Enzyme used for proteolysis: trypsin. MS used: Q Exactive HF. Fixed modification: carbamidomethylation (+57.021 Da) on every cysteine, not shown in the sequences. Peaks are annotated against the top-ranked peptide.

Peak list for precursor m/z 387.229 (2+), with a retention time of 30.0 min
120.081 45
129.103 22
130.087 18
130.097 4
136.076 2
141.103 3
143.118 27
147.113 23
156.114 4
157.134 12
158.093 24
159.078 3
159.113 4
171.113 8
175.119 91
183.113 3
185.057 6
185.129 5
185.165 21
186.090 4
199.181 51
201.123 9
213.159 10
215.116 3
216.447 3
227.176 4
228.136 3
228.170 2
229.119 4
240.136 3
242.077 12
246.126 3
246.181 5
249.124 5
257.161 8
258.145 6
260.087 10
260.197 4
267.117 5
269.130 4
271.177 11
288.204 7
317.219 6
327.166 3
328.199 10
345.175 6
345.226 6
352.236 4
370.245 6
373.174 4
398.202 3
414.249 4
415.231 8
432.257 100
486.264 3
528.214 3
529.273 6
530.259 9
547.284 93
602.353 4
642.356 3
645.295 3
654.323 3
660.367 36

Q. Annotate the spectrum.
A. 175.119 y1 | 288.204 y2 | 345.226 y3 | 432.257 y4 | 547.284 y5 | 660.367 y6 | 227.176 b2 | 158.093 y1-NH3 | 271.177 y2-NH3 | 328.199 y3-NH3 | 414.249 y4-H2O | 415.231 y4-NH3 | 529.273 y5-H2O | 530.259 y5-NH3 | 642.356 y6-H2O | 199.181 a2 | 143.118 GL-CO internal | 171.113 GL internal | 201.123 LD-CO internal | 229.119 LD internal | 240.136 SGL-H2O internal | 242.077 DSG-H2O internal | 258.145 SGL internal | 260.087 DSG internal | 373.174 LDSG internal

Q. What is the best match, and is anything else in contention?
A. LLDSGLR
P(correct): 0.99

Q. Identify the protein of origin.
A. Gamma-glutamyl phosphate reductase (proA, B4EUV1, Proteus mirabilis), residues 98 to 104.

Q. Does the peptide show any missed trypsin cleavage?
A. None were missed.